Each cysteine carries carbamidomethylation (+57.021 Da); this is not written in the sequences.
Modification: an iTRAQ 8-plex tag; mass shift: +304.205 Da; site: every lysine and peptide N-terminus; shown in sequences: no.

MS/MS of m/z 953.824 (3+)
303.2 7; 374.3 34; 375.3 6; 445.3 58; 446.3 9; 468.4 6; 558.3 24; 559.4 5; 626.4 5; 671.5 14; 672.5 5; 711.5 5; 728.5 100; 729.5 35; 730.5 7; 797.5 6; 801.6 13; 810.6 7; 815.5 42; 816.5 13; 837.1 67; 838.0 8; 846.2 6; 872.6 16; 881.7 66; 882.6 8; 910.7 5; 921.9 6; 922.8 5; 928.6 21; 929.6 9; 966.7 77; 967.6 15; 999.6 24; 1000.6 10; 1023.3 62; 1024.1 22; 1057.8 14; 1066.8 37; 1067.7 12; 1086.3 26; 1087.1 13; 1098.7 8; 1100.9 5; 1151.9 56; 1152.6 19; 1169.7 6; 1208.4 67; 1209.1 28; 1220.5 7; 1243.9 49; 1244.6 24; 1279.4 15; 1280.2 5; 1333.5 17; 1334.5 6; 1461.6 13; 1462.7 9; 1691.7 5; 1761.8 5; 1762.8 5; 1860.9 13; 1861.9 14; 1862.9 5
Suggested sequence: YCTFNDDIQGTAAVALSGLLAAQR (almost certain, 99%)
PTMs: only the fixed ones | Chemical formula: C117[13C]7H199N34[15N]O40S | Bond coverage: 15 of 23 | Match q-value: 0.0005 | Protein match: Malic enzyme (Me2, A0A0G2K502) | Measured neutral mass: 2858.450 Da
Peak labels: y7 at 728.5, b15++ at 966.7, b12-H2O++ at 837.1, b20++ at 1208.4, b13++ at 881.7, b16++ at 1023.3, y4 at 445.3, b19++ at 1151.9, b21++ at 1243.9, y8 at 815.5, b17++ at 1066.8, y3 at 374.3, b18-H2O++ at 1086.3, y5 at 558.3, y10 at 999.6, y9 at 928.6, y12-NH3 at 1152.6, b8 at 1333.5, b13-H2O++ at 872.6, b22++ at 1279.4, y6 at 671.5, b17-H2O++ or y21-NH3++ at 1057.8, b14 M+1 at 1861.9, b9 at 1461.6, y8 M+1 at 816.5, b14 at 1860.9, y10 M+1 at 1000.6, b9 M+1 at 1462.7, y4 M+1 at 446.3, y9 M+1 at 929.6, y11 at 1098.7, b7 at 1220.5, y2 at 303.2, b8 M+1 at 1334.5, y3 M+1 at 375.3, y8-H2O at 797.5, b14-H2O++ at 921.9, y12 at 1169.7, b12++ at 846.2, b1 at 468.4, y5 M+1 at 559.4, y9-H2O at 910.7, y6 M+1 at 672.5, b13 M+1 at 1762.8, b13 at 1761.8

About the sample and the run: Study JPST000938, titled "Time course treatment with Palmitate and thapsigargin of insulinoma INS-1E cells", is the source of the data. Sample: Rattus rattus. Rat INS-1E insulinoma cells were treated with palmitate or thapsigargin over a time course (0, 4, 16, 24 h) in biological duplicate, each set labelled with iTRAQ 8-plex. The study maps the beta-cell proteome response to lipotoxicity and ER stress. Sample conditions: material: INS-1E insulinoma cells; strain: INS-1E. Proteins were cut into peptides with trypsin. Acquired on LTQ Orbitrap Velos with CID. Fragment tolerance: 0.5 m/z.